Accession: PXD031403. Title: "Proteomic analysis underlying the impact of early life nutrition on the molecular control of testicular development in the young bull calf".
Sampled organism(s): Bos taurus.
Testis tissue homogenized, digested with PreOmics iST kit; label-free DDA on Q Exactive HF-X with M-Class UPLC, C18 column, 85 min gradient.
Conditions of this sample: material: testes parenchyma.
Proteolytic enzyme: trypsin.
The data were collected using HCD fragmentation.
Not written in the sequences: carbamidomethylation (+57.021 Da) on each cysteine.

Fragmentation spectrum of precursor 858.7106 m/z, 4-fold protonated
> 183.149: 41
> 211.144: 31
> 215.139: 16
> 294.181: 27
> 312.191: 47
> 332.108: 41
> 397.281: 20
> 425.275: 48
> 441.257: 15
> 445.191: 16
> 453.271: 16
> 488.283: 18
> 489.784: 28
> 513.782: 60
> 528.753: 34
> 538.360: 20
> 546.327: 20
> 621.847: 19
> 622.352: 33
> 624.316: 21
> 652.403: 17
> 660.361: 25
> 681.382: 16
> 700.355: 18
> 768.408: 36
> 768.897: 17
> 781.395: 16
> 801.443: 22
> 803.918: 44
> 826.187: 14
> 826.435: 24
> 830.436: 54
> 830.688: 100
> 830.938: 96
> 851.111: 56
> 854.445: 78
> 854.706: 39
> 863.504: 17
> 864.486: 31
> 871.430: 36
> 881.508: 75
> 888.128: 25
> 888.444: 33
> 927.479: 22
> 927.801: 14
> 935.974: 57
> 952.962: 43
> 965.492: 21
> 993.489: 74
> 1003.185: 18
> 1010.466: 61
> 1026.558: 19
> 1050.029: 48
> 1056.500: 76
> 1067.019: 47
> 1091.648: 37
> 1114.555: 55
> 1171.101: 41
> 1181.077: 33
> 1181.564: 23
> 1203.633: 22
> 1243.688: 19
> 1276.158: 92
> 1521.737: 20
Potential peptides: {"IPTLLNTQPLLELDYTATDRHPQALEAAQAK": 0.80, "PITLLNTQPLLELDYTATDRHPQALEAAQAK": 0.15}
Two adjacent residues could be the other way round.
Annotated peaks under the best match: 830.688 y30(4+) M+1, 830.938 y30(4+) M+2, 1276.158 y23(2+), 854.445 y16(2+), 881.508 b8, 993.489 y18(2+), 513.782 y10(2+), 935.974 y17(2+), 851.111 y23(3+), 1114.555 y20(2+), 830.436 y30(4+), 1050.029 y19(2+), 425.275 b4, 312.191 b3, 803.918 y15(2+), 1171.101 y21(2+), 183.149 a2, 1091.648 b10, 768.408 y14(2+), 211.144 b2, 864.486 b8-NH3, 294.181 b3-H2O, 660.361 y12(2+), 1203.633 b21(2+), 927.479 y25(3+), 801.443 y8, 624.316 y17(3+), 965.492 y26(3+), 397.281 a4, 538.360 b5, 1026.558 y10, 700.355 y19(3+), 488.283 y5, 1003.185 y27(3+), 863.504 b8-H2O, 652.403 b6, 681.382 PLLELD internal, 453.271 PLLE internal, 215.139 TL internal